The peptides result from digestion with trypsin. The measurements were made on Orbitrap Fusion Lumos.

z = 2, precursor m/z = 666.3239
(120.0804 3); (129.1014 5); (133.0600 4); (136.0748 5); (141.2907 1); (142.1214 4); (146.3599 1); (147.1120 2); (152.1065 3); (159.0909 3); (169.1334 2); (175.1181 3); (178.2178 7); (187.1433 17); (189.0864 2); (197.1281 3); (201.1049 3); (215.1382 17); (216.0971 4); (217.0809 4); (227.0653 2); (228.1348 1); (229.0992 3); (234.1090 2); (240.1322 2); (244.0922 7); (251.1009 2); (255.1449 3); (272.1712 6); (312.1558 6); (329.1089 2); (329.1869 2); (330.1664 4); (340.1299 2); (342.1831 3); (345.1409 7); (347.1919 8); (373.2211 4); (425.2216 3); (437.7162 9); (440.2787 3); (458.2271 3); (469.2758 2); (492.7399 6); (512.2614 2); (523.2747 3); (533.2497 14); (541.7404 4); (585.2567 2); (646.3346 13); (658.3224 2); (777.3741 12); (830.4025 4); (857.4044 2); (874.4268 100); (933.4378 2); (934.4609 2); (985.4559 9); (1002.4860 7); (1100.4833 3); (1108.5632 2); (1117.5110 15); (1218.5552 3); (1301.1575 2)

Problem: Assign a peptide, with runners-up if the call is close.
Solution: LTDQPMIC(+57.02)TPR
Reliability: 99%

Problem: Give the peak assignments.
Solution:
y1: 175.1181
a2: 187.1433
internal TD-CO: 189.0864
b2-H2O: 197.1281
internal PM-CO: 201.1049
b2: 215.1382
internal DQ-CO: 216.0971
internal TD: 217.0809
internal PM: 229.0992
internal DQ: 244.0922
y2-NH3: 255.1449
y2: 272.1712
b3-H2O: 312.1558
b3: 330.1664
internal PMI: 342.1831
internal TDQ: 345.1409
y3: 373.2211
y7++: 437.7162
b4: 458.2271
y8-H2O++: 492.7399
y4: 533.2497
y5: 646.3346
y6: 777.3741
y7-NH3: 857.4044
y7: 874.4268
y8-NH3: 985.4559
y8: 1002.4860
y9-NH3: 1100.4833
y9: 1117.5110
y10: 1218.5552

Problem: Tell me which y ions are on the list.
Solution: y1, y2, y3, y4, y5, y6, y7, y8, y9 and y10.

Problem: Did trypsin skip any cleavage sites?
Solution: There are none.

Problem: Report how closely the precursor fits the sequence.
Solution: Theory gives m/z 666.3259; the error is then -3.1 ppm.